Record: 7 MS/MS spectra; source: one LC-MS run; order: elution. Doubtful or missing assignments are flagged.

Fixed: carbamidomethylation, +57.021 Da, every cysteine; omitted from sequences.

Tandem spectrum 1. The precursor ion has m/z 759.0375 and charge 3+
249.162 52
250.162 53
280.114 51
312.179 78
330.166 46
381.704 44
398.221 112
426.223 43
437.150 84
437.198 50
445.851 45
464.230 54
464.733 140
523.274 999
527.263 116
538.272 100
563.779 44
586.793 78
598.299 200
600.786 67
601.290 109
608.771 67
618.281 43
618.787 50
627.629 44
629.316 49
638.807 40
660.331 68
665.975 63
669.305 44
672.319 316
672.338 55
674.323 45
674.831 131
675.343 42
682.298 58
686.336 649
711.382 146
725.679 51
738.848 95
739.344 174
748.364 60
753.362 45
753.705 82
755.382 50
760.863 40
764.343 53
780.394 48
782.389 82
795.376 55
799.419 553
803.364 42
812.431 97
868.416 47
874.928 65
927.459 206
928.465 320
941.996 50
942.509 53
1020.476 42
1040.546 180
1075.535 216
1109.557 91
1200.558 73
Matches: {"SALSCVTLDKCLFALGGYDGK": 0.90}
Calculated mass: 2274.1024 Da | Bonds covered: 5 of 20 | Observed mass: 2274.091 Da
Peak assignments:
249.162 52 ?
250.162 53 ?
280.114 51 ?
312.179 78 ?
330.166 46 ?
381.704 44 ?
398.221 112 ?
426.223 43 ?
437.150 84 ?
437.198 50 ?
445.851 45 ?
464.230 54 y9++
464.733 140 ?
523.274 999 ?
527.263 116 ?
538.272 100 b10++
563.779 44 ?
586.793 78 ?
598.299 200 ?
600.786 67 y11++
601.290 109 ?
608.771 67 ?
618.281 43 b6
618.787 50 ?
627.629 44 ?
629.316 49 ?
638.807 40 ?
660.331 68 ?
665.975 63 ?
669.305 44 ?
672.319 316 ?
672.338 55 ?
674.323 45 ?
674.831 131 b12++
675.343 42 ?
682.298 58 ?
686.336 649 ?
711.382 146 ?
725.679 51 ?
738.848 95 ?
739.344 174 ?
748.364 60 b13++
753.362 45 precursor-NH3+++
753.705 82 ?
755.382 50 ?
760.863 40 ?
764.343 53 ?
780.394 48 y8
782.389 82 ?
795.376 55 ?
799.419 553 ?
803.364 42 ?
812.431 97 ?
868.416 47 ?
874.928 65 ?
927.459 206 y9
928.465 320 ?
941.996 50 ?
942.509 53 ?
1020.476 42 ?
1040.546 180 y10
1075.535 216 b10
1109.557 91 ?
1200.558 73 y11

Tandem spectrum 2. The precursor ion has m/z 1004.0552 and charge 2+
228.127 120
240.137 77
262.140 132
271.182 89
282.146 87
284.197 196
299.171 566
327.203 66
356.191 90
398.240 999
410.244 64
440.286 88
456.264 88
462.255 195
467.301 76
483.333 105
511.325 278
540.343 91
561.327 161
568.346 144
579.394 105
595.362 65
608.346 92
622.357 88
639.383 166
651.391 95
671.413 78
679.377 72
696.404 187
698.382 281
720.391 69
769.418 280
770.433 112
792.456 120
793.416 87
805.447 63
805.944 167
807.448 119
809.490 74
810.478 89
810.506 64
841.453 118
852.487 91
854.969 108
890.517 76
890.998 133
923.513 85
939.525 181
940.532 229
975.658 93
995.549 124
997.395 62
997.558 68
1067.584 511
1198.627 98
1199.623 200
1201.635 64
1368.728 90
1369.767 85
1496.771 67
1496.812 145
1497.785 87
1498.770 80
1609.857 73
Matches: {"NIAVIGAGLMGAGIAHVSIDK": 0.99}
Calculated mass: 2006.0983 Da | Bonds covered: 15 of 20 | Observed mass: 2006.096 Da
Peak assignments:
228.127 120 ?
240.137 77 ?
262.140 132 y2
271.182 89 ?
282.146 87 b3-NH3
284.197 196 internal IAV
299.171 566 b3
327.203 66 ?
356.191 90 ?
398.240 999 b4
410.244 64 ?
440.286 88 ?
456.264 88 ?
462.255 195 y4
467.301 76 ?
483.333 105 ?
511.325 278 b5
540.343 91 ?
561.327 161 y5
568.346 144 b6
579.394 105 ?
595.362 65 ?
608.346 92 ?
622.357 88 b7-NH3
639.383 166 b7
651.391 95 ?
671.413 78 ?
679.377 72 b8-NH3
696.404 187 b8
698.382 281 y6
720.391 69 y15++
769.418 280 y7
770.433 112 ?
792.456 120 b9-NH3
793.416 87 ?
805.447 63 y17++
805.944 167 ?
807.448 119 ?
809.490 74 b9
810.478 89 ?
810.506 64 ?
841.453 118 ?
852.487 91 ?
854.969 108 y18++
890.517 76 ?
890.998 133 ?
923.513 85 b10-NH3
939.525 181 y9
940.532 229 b10
975.658 93 ?
995.549 124 precursor-NH3++
997.395 62 ?
997.558 68 b11
1067.584 511 y11
1198.627 98 y12
1199.623 200 ?
1201.635 64 ?
1368.728 90 y14
1369.767 85 ?
1496.771 67 ?
1496.812 145 ?
1497.785 87 ?
1498.770 80 ?
1609.857 73 y17

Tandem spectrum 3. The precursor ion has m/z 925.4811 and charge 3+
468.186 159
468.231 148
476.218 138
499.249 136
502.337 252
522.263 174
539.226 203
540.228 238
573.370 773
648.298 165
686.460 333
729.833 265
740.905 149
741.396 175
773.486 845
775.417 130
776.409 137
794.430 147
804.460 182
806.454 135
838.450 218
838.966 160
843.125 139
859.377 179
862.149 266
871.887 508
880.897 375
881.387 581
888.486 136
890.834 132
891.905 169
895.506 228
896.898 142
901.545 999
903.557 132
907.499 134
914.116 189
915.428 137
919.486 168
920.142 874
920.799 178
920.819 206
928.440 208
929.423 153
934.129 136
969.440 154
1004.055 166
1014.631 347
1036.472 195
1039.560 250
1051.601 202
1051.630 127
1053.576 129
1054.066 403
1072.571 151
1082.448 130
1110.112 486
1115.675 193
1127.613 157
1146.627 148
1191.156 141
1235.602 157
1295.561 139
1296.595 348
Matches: {"EDFEQYREVVYSNTIQSLATIIR": 0.90}
Calculated mass: 2773.3923 Da | Bonds covered: 10 of 22 | Observed mass: 2773.421 Da
Peak assignments:
468.186 159 ?
468.231 148 ?
476.218 138 ?
499.249 136 ?
502.337 252 y4
522.263 174 ?
539.226 203 ?
540.228 238 b8-H2O++
573.370 773 y5
648.298 165 b10++
686.460 333 y6
729.833 265 b11++
740.905 149 ?
741.396 175 ?
773.486 845 y7
775.417 130 ?
776.409 137 ?
794.430 147 ?
804.460 182 ?
806.454 135 ?
838.450 218 ?
838.966 160 ?
843.125 139 ?
859.377 179 ?
862.149 266 ?
871.887 508 b14-H2O++
880.897 375 b14++
881.387 581 ?
888.486 136 ?
890.834 132 ?
891.905 169 ?
895.506 228 y16-NH3++
896.898 142 ?
901.545 999 y8
903.557 132 ?
907.499 134 ?
914.116 189 ?
915.428 137 ?
919.486 168 ?
920.142 874 ?
920.799 178 ?
920.819 206 ?
928.440 208 b15-H2O++
929.423 153 ?
934.129 136 ?
969.440 154 ?
1004.055 166 ?
1014.631 347 y9
1036.472 195 b17-NH3++
1039.560 250 ?
1051.601 202 ?
1051.630 127 ?
1053.576 129 ?
1054.066 403 ?
1072.571 151 ?
1082.448 130 ?
1110.112 486 ?
1115.675 193 y10
1127.613 157 y19++
1146.627 148 ?
1191.156 141 ?
1235.602 157 b21-NH3++
1295.561 139 ?
1296.595 348 ?

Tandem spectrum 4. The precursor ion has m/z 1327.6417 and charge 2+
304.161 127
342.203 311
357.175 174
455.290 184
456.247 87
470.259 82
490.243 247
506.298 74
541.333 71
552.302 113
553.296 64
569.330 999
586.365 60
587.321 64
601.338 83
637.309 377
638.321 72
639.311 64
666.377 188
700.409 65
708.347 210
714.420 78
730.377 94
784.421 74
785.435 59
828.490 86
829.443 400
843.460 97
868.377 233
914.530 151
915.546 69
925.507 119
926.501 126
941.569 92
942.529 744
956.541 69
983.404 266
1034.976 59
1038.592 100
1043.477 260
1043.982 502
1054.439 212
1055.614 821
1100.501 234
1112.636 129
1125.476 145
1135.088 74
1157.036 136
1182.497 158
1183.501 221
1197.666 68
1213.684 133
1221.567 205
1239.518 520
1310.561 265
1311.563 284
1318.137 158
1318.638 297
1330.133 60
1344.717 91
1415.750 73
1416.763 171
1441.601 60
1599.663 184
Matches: {"VIEINPYLLGTMAGGAADCAFWER": 0.99}
Calculated mass: 2653.2669 Da | Bonds covered: 21 of 23 | Observed mass: 2653.269 Da
Peak assignments:
304.161 127 y2
342.203 311 b3
357.175 174 internal EIN
455.290 184 b4
456.247 87 ?
470.259 82 internal IEIN
490.243 247 y3
506.298 74 ?
541.333 71 a5
552.302 113 b5-NH3
553.296 64 ?
569.330 999 b5
586.365 60 ?
587.321 64 ?
601.338 83 ?
637.309 377 y4
638.321 72 ?
639.311 64 ?
666.377 188 b6
700.409 65 ?
708.347 210 y5
714.420 78 ?
730.377 94 ?
784.421 74 ?
785.435 59 ?
828.490 86 ?
829.443 400 b7
843.460 97 ?
868.377 233 y6
914.530 151 a8
915.546 69 ?
925.507 119 b8-NH3
926.501 126 ?
941.569 92 ?
942.529 744 b8
956.541 69 ?
983.404 266 y7
1034.976 59 y19-NH3++
1038.592 100 b9-NH3
1043.477 260 y19++
1043.982 502 y19++ isotope
1054.439 212 y8
1055.614 821 b9
1100.501 234 y20++
1112.636 129 b10
1125.476 145 y9
1135.088 74 ?
1157.036 136 y21++
1182.497 158 y10
1183.501 221 y10 isotope
1197.666 68 ?
1213.684 133 b11
1221.567 205 y22++
1239.518 520 y11
1310.561 265 y12
1311.563 284 y12 isotope
1318.137 158 ?
1318.638 297 precursor-H2O++
1330.133 60 ?
1344.717 91 b12
1415.750 73 b13
1416.763 171 ?
1441.601 60 y13
1599.663 184 y15

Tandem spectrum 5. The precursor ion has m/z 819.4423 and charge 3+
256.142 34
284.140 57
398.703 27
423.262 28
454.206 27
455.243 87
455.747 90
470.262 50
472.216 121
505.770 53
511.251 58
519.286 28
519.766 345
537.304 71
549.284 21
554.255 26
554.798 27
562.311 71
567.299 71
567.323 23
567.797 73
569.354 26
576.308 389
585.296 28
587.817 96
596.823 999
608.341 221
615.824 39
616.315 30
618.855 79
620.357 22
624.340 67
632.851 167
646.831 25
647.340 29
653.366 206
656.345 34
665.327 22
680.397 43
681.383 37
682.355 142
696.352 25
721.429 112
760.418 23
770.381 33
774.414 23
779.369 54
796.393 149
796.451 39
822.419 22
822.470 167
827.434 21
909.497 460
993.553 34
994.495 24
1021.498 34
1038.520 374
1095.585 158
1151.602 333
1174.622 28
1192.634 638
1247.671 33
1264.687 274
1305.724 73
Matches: {"KVKICPNSQHIISVSADGSIFR": 0.60}
Observed mass: 2455.305 Da
Peak assignments:
256.142 34 ?
284.140 57 ?
398.703 27 ?
423.262 28 ?
454.206 27 ?
455.243 87 ?
455.747 90 b8-NH3++
470.262 50 ?
472.216 121 ?
505.770 53 ?
511.251 58 y10-NH3++
519.286 28 b9-H2O++
519.766 345 y10++
537.304 71 ?
549.284 21 ?
554.255 26 ?
554.798 27 ?
562.311 71 ?
567.299 71 y11-H2O++
567.323 23 ?
567.797 73 y11-NH3++
569.354 26 ?
576.308 389 y11++
585.296 28 ?
587.817 96 b10-H2O++
596.823 999 b10++
608.341 221 ?
615.824 39 ?
616.315 30 ?
618.855 79 ?
620.357 22 ?
624.340 67 y12-NH3++
632.851 167 y12++
646.831 25 ?
647.340 29 ?
653.366 206 b11++
656.345 34 ?
665.327 22 ?
680.397 43 ?
681.383 37 ?
682.355 142 ?
696.352 25 ?
721.429 112 ?
760.418 23 ?
770.381 33 ?
774.414 23 ?
779.369 54 ?
796.393 149 ?
796.451 39 ?
822.419 22 ?
822.470 167 b7-H2O
827.434 21 ?
909.497 460 b8-H2O
993.553 34 ?
994.495 24 y18++
1021.498 34 y10-NH3
1038.520 374 y10
1095.585 158 ?
1151.602 333 y11
1174.622 28 b10-H2O
1192.634 638 b10
1247.671 33 y12-NH3
1264.687 274 y12
1305.724 73 b11

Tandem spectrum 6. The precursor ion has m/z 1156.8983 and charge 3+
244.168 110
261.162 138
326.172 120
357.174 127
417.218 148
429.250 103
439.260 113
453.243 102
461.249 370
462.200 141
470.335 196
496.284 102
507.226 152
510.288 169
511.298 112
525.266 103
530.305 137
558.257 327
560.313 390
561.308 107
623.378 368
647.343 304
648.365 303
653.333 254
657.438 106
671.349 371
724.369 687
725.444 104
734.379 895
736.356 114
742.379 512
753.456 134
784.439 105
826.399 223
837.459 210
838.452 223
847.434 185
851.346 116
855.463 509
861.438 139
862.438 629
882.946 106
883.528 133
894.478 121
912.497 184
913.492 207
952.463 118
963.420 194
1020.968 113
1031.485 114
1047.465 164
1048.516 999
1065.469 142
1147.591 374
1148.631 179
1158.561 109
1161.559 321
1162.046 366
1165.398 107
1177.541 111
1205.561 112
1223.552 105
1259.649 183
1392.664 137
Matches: {"TMPDILAIGFQEICDLTASNMVWQSSVNATR": 0.99}
Calculated mass: 3467.6523 Da | Bonds covered: 16 of 30 | Observed mass: 3467.673 Da
Peak assignments:
244.168 110 ?
261.162 138 ?
326.172 120 internal PDI
357.174 127 ?
417.218 148 ?
429.250 103 ?
439.260 113 ?
453.243 102 ?
461.249 370 y4
462.200 141 internal GFQE
470.335 196 ?
496.284 102 ?
507.226 152 ?
510.288 169 internal PDILA
511.298 112 ?
525.266 103 ?
530.305 137 ?
558.257 327 b5
560.313 390 y5
561.308 107 ?
623.378 368 internal PDILAI
647.343 304 y6
648.365 303 ?
653.333 254 b6-H2O
657.438 106 ?
671.349 371 b6
724.369 687 b7-H2O
725.444 104 ?
734.379 895 y7
736.356 114 ?
742.379 512 b7
753.456 134 ?
784.439 105 ?
826.399 223 y15++
837.459 210 b8-H2O
838.452 223 ?
847.434 185 ?
851.346 116 ?
855.463 509 b8
861.438 139 ?
862.438 629 y8
882.946 106 y16++
883.528 133 ?
894.478 121 b9-H2O
912.497 184 b9
913.492 207 ?
952.463 118 ?
963.420 194 ?
1020.968 113 ?
1031.485 114 y9-NH3
1047.465 164 ?
1048.516 999 y9
1065.469 142 ?
1147.591 374 y10
1148.631 179 ?
1158.561 109 ?
1161.559 321 ?
1162.046 366 ?
1165.398 107 ?
1177.541 111 ?
1205.561 112 y21++
1223.552 105 ?
1259.649 183 ?
1392.664 137 y12

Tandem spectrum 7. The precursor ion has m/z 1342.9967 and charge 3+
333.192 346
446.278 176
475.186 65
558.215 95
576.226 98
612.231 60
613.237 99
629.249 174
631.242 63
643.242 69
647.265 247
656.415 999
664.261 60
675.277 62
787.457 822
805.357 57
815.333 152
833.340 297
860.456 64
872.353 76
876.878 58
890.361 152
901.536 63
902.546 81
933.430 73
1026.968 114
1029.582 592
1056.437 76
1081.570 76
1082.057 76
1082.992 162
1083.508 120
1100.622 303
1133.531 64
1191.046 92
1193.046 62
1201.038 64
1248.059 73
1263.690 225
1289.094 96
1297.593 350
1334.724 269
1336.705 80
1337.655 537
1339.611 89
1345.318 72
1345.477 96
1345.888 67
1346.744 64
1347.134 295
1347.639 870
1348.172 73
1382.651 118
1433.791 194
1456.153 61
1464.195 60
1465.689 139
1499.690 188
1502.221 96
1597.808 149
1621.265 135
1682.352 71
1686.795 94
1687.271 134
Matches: {"SATSNDAWGPSPALMHEIADLTDNVVAYAEIMPIIWK": 0.99}
Calculated mass: 4025.9543 Da | Bonds covered: 19 of 36 | Observed mass: 4025.968 Da
Peak assignments:
333.192 346 y2
446.278 176 y3
475.186 65 ?
558.215 95 b6-H2O
576.226 98 b6
612.231 60 ?
613.237 99 ?
629.249 174 b7-H2O
631.242 63 ?
643.242 69 ?
647.265 247 b7
656.415 999 y5
664.261 60 ?
675.277 62 ?
787.457 822 y6
805.357 57 ?
815.333 152 b8-H2O
833.340 297 b8
860.456 64 ?
872.353 76 b9-H2O
876.878 58 b17++
890.361 152 b9
901.536 63 ?
902.546 81 ?
933.430 73 b18++
1026.968 114 ?
1029.582 592 y8
1056.437 76 b11-H2O
1081.570 76 y19++
1082.057 76 ?
1082.992 162 b21++
1083.508 120 ?
1100.622 303 y9
1133.531 64 b22++
1191.046 92 b23++
1193.046 62 ?
1201.038 64 ?
1248.059 73 b24++
1263.690 225 y10
1289.094 96 b25-NH3++
1297.593 350 b25++
1334.724 269 y11
1336.705 80 ?
1337.655 537 ?
1339.611 89 ?
1345.318 72 ?
1345.477 96 ?
1345.888 67 ?
1346.744 64 ?
1347.134 295 b26++
1347.639 870 b26++ isotope
1348.172 73 ?
1382.651 118 b27++
1433.791 194 y12
1456.153 61 ?
1464.195 60 b28++
1465.689 139 ?
1499.690 188 b29++
1502.221 96 ?
1597.808 149 y29++
1621.265 135 ?
1682.352 71 y30-NH3++
1686.795 94 ?
1687.271 134 ?

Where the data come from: The sample derives from Adineta vaga. Conditions of this sample: material: whole animal soluble protein extract. Peptides were produced with trypsin as the protease. Data acquired on timsTOF Pro.